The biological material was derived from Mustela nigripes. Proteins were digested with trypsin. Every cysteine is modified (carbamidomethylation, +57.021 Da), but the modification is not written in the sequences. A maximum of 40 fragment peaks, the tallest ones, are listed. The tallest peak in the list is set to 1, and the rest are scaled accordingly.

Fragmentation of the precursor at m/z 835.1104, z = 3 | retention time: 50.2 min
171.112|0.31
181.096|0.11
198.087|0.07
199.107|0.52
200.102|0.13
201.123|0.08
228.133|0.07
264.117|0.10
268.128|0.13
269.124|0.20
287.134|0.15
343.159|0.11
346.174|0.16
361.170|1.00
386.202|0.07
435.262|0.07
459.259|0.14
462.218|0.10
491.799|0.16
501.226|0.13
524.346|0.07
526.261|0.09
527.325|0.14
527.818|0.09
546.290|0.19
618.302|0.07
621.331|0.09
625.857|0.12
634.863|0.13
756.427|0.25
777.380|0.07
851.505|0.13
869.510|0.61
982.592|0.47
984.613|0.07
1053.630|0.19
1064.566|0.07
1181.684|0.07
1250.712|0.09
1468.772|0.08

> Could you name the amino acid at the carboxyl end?
Glycine, symbol G.

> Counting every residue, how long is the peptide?
Length: 25 residues.

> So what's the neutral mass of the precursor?
2502.309 Da [(m/z − 1.00728) × 3].

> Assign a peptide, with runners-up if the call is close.
TPFISPLLIAQSMSIGTQVGTPTSG
Estimated probability: 99%

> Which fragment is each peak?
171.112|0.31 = a2+
181.096|0.11 = b2-H2O+
198.087|0.07 = ?
199.107|0.52 = b2+
200.102|0.13 = int. AQ
201.123|0.08 = int. IS
228.133|0.07 = int. QV
264.117|0.10 = y3+
268.128|0.13 = ?
269.124|0.20 = int. AQS-H2O
287.134|0.15 = int. AQS
343.159|0.11 = y4-H2O+
346.174|0.16 = b3+
361.170|1.00 = y4+
386.202|0.07 = int. GTQV
435.262|0.07 = ?
459.259|0.14 = b4+
462.218|0.10 = y5+
491.799|0.16 = ?
501.226|0.13 = y6-H2O+
524.346|0.07 = ?
526.261|0.09 = ?
527.325|0.14 = ?
527.818|0.09 = ?
546.290|0.19 = b5+
618.302|0.07 = y7+
621.331|0.09 = ?
625.857|0.12 = ?
634.863|0.13 = ?
756.427|0.25 = b7+
777.380|0.07 = ?
851.505|0.13 = b8-H2O+
869.510|0.61 = b8+
982.592|0.47 = b9+
984.613|0.07 = ?
1053.630|0.19 = b10+
1064.566|0.07 = ?
1181.684|0.07 = b11+
1250.712|0.09 = b12-H2O+
1468.772|0.08 = b14-H2O+

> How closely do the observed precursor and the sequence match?
From the calculated m/z, 835.1086, an error of +2.2 ppm follows.

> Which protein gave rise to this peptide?
Acrosin-binding protein (M1EBR2, Mustela putorius), residues 408 to 432 (shared; other genes: 1).

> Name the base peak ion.
mz=361.170; ion=y4+; description=the last 4 residues (PTSG), charge 1+

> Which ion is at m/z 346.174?
Ion b3+ is the peak at m/z 346.174: the first 3 residues (TPF), charge 1+.